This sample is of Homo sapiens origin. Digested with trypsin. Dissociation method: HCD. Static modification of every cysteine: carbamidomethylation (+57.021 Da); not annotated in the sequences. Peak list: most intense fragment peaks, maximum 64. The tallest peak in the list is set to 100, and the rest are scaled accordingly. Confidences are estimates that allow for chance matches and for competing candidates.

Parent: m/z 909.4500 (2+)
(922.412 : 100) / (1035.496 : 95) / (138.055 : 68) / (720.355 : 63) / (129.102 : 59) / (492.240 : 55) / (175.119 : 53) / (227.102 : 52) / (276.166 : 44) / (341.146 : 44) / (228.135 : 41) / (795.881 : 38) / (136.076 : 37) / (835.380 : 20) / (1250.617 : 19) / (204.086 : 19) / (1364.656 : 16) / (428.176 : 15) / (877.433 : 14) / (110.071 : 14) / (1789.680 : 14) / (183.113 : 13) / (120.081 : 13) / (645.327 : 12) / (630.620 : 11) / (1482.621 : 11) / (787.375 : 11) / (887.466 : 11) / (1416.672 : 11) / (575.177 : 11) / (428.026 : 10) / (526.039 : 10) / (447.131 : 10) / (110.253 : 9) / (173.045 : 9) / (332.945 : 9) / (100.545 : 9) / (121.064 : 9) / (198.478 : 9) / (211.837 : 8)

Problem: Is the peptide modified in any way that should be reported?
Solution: No, there is none to report.

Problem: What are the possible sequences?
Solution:
#1 INPENSKLSDLDSETR	0.99

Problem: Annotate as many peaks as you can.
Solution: y1 175.119, int. PE 227.102, b2 228.135, y2 276.166, int. NPE 341.146, int. PENS 428.176, y4 492.240, y6 720.355, y14-NH3++ 787.375, y14++ 795.881, y7 835.380, y8 922.412, y9 1035.496, y11 1250.617, y12 1364.656